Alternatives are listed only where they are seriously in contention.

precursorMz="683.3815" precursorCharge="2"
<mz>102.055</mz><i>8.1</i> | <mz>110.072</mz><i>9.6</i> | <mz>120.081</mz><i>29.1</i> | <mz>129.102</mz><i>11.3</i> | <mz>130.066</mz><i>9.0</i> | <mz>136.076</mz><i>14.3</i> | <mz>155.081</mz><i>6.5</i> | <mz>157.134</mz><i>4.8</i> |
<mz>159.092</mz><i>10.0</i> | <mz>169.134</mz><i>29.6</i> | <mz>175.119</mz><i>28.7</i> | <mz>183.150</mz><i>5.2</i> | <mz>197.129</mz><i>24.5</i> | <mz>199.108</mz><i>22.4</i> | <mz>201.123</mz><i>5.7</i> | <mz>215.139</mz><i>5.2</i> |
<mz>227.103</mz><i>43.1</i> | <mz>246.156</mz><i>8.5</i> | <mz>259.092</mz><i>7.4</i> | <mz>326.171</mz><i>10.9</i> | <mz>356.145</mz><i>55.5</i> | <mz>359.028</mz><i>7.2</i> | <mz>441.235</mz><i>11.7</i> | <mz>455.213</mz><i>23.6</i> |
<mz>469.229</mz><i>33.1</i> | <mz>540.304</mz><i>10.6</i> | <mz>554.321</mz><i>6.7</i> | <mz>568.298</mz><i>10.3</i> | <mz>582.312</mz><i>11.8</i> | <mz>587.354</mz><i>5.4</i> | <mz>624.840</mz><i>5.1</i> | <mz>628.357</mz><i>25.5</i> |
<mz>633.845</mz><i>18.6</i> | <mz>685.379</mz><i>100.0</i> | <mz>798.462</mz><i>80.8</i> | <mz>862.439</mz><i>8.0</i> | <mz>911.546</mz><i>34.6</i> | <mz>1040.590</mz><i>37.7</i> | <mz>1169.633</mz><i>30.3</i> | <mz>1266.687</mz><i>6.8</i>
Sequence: VPEEILGPWVAR 0.99
Calculated mass: 1364.7452 Da
Intensity explained: 84%
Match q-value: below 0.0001
Protein: MrfA-like Zn-binding domain-containing protein (FRAAL0263, Q0RU05)
Residues whose order the peaks leave open: P8-V10
Interpreted peaks: 102.055 -> immonium E, 155.081 -> internal GP, 159.092 -> immonium W, 169.134 -> a2, 175.119 -> y1, 197.129 -> b2, 199.108 -> internal PE-CO, 227.103 -> internal PE, 246.156 -> y2, 259.092 -> internal EE, 326.171 -> b3, 356.145 -> internal PEE, 455.213 -> b4, 469.229 -> internal PEEI, 540.304 -> a5, 568.298 -> b5, 582.312 -> internal PEEIL, 624.840 -> y11-H2O++, 628.357 -> y5, 633.845 -> y11++, 685.379 -> y6, 798.462 -> y7, 911.546 -> y8, 1040.590 -> y9, 1169.633 -> y10, 1266.687 -> y11

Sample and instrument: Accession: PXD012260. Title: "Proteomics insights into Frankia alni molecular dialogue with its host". Organism of origin: Frankia alni ACN14a. Experimental condition: strain: ACN14a. Proteins were proteolysed with trypsin. For these measurements the instrument was Q Exactive.